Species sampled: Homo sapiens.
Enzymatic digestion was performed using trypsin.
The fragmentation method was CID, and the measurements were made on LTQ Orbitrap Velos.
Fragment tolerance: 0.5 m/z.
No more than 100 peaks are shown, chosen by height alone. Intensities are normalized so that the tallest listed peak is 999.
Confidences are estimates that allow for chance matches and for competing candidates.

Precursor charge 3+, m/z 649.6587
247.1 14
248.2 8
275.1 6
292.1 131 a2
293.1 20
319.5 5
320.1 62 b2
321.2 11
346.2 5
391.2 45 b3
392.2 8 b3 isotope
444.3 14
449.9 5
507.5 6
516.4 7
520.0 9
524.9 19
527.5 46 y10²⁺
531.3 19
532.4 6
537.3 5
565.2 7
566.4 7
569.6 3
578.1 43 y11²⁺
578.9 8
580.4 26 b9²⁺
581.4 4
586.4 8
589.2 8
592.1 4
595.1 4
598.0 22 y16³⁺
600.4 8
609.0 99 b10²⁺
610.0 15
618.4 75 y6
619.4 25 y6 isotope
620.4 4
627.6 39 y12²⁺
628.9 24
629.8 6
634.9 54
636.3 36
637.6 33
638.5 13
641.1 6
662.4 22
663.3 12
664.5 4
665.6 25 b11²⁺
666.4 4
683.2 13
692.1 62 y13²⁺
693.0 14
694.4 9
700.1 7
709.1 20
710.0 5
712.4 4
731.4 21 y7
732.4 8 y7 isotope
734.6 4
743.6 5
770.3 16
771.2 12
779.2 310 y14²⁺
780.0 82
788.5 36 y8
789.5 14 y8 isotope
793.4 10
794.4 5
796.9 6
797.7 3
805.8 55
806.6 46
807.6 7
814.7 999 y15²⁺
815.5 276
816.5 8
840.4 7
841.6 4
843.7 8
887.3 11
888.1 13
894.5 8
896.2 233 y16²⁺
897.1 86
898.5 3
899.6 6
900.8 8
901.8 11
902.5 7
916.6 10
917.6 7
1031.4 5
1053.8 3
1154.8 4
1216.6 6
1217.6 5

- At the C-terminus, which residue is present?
  K, that is, lysine.

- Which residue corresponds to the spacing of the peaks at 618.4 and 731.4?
  Peak-to-peak difference 113.0; matches leucine or isoleucine (L/I), residue mass 113.1.

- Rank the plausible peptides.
  [Carbamidomethyl]-VYAC[Propionamide]EVTHQGLSSPVTK
Probability: 85%

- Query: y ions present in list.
  y6, y7, y8, y10, y11, y12, y13, y14, y15 and y16.

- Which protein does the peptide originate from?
  Immunoglobulin kappa constant (IGKC, P01834), residues 84 to 100 (shared; other genes: 1).

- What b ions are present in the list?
  b2, b3, b9, b10 and b11.

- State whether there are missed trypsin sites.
  Zero.